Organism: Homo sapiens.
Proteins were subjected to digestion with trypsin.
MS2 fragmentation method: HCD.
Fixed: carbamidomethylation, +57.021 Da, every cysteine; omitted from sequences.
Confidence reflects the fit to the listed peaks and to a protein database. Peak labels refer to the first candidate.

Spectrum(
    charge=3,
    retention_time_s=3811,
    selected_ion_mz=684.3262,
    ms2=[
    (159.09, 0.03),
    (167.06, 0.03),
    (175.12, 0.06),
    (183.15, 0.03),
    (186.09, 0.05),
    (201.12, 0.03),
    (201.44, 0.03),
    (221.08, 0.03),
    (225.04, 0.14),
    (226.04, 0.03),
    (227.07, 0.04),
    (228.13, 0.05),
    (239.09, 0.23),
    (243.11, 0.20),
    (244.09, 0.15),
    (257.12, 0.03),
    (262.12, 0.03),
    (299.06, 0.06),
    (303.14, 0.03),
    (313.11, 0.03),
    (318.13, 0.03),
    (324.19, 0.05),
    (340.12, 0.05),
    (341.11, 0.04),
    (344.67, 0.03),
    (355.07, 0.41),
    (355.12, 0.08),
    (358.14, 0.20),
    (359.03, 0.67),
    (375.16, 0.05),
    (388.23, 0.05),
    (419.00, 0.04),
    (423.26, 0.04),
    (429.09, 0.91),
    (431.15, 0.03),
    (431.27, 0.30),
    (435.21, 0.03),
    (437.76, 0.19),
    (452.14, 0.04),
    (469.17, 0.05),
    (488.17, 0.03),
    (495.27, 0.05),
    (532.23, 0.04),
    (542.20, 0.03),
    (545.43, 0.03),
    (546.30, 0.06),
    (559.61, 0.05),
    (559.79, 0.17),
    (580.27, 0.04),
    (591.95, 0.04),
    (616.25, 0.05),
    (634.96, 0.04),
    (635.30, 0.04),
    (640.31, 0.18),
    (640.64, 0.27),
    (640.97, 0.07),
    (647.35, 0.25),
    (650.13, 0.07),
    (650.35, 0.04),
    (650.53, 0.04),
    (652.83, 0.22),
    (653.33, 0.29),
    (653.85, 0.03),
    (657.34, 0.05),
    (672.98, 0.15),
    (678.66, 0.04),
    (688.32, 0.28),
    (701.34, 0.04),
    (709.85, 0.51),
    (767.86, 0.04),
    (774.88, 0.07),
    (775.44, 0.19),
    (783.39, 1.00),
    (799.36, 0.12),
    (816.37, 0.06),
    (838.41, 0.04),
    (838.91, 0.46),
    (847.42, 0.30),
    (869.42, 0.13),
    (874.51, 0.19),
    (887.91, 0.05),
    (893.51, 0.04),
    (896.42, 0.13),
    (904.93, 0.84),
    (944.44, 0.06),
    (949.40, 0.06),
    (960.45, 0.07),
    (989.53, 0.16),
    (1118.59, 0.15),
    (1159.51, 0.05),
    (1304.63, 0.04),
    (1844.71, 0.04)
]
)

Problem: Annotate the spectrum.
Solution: y1 = 175.12, y3 = 431.27, y4 = 546.30, y5 = 647.35, y6 = 775.44, y6++ = 388.23, y7 = 874.51, y7++ = 437.76, y8 = 989.53, y8++ = 495.27, y9 = 1118.59, y9++ = 559.79, y10++ = 652.83, y11++ = 709.85, y12++ = 783.39, y13++ = 847.42, y14++ = 904.93, b3 = 243.11, b4 = 358.14, y11-NH3++ = 701.34, y12-NH3++ = 774.88, y13-H2O++ = 838.41, y13-NH3++ = 838.91, y14-NH3++ = 896.42, y15-NH3++ = 960.45, b4-H2O = 340.12, b4-NH3 = 341.11, b5-NH3 = 469.17, precursor-NH3+++ = 678.66, internal-GQ = 186.09, internal-QD = 244.09, internal-FN = 262.12, internal-WED = 431.15, Imm-W = 159.09, y10++ 13C = 653.33

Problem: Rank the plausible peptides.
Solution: GGQDQFNWEDVKTDKQR [99%]